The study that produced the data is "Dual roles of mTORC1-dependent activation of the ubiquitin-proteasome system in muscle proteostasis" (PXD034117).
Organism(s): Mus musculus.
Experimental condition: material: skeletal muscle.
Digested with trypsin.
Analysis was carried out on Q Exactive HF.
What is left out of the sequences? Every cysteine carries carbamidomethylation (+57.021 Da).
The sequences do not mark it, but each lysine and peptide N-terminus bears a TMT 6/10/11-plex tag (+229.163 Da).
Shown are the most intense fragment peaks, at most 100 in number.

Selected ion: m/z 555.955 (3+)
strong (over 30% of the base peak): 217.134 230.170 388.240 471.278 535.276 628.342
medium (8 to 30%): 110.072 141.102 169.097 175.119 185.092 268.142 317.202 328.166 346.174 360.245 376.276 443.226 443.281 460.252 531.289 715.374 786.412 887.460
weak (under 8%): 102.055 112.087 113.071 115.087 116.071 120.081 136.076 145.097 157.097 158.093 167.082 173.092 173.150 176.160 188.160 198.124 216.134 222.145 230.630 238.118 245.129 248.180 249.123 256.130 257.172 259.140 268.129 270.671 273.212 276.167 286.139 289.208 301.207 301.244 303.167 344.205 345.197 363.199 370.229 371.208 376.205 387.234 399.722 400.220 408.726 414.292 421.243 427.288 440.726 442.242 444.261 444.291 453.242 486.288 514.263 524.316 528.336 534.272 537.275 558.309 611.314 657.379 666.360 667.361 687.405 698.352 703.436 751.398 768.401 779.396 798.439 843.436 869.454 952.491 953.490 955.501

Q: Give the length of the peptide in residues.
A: Its length is 14 residues.

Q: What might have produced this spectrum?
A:
1. SAM(ox)PFTASPAPSTR - very high, 99%

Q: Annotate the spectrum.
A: {"imm(R-NH3)": 112.087, "imm(F)": 120.081, "internal PA-CO": 141.102, "internal TA-CO": 145.097, "internal SP-CO": 157.097, "y1-NH3": 158.093, "internal SP-H2O": 167.082, "internal PA": 169.097, "internal TA": 173.092, "y1": 175.119, "internal SP": 185.092, "internal PF-CO": 217.134, "intact tag": 230.170, "y4++": 230.630, "internal ASP-H2O": 238.118, "internal PF": 245.129, "internal FT": 249.123, "internal ASP": 256.130, "y2-NH3": 259.140, "internal PST-H2O": 268.129, "y2": 276.167, "internal PST": 286.139, "a1": 289.208, "b1": 317.202, "y3-NH3": 346.174, "a2": 360.245, "y3": 363.199, "b2-H2O": 370.229, "b2": 388.240, "y4-H2O": 442.242, "y4-NH3": 443.226, "y4": 460.252, "b3-CH4SO": 471.278, "y5-NH3": 514.263, "y5": 531.289, "b3": 535.276, "y6-NH3": 611.314, "y6": 628.342, "y7-NH3": 698.352, "y7": 715.374, "a5": 751.398, "y8-H2O": 768.401, "b5": 779.396, "y8": 786.412, "y9-H2O": 869.454, "y9": 887.460}

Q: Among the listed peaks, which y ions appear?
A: y1, y2, y3, y4, y5, y6, y7, y8 and y9.

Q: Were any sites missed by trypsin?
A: No missed sites.

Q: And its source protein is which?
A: PDZ and LIM domain protein 1 (Pdlim1, O70400), residues 123 to 136.

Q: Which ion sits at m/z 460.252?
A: Peak at m/z 460.252, assigned y4: the last 4 residues (PSTR), charge 1+.